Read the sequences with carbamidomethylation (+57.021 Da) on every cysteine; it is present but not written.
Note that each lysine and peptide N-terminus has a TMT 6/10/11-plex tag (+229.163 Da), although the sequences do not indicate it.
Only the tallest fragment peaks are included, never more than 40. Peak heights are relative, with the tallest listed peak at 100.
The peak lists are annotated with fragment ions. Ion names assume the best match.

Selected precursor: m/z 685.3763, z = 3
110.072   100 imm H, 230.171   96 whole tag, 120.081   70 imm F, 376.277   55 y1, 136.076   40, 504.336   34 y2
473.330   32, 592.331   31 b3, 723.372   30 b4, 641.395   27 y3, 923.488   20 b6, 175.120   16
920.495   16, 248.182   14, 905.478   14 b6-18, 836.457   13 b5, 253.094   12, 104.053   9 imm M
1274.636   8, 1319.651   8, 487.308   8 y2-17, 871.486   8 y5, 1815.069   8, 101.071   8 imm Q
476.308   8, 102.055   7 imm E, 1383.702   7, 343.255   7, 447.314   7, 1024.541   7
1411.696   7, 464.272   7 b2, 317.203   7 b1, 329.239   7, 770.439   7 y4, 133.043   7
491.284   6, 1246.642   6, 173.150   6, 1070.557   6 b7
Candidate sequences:
* SFQMLSFLTEHQK [99%]
Molecular formula: C88[13C]8H150N20[15N]2O25S; Precursor mass error: -0.1 ppm; Intensity explained: 71%; Cleavages seen: 12 of 12; Taxon: Homo sapiens; Measured neutral mass: 2053.107 Da; Order not shown by the fragments: none

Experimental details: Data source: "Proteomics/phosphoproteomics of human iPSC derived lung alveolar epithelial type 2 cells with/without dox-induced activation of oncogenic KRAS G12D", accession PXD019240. Species sampled: Homo sapiens. Sample conditions: strain: iPSC line with NKX2-1 GFP and SFTPC tdTomato reporters; material: iPSC-derived alveolar epithelial type 2 cells; genotype: doxycycline-inducible KRAS G12D in AAVS1; extract: whole proteome; tmt mix: doxycycline vs vehicle. enzyme=trypsin. The instrument in this experiment was Q Exactive HF-X. Charge deconvolution was applied to those fragments whose charge was readable.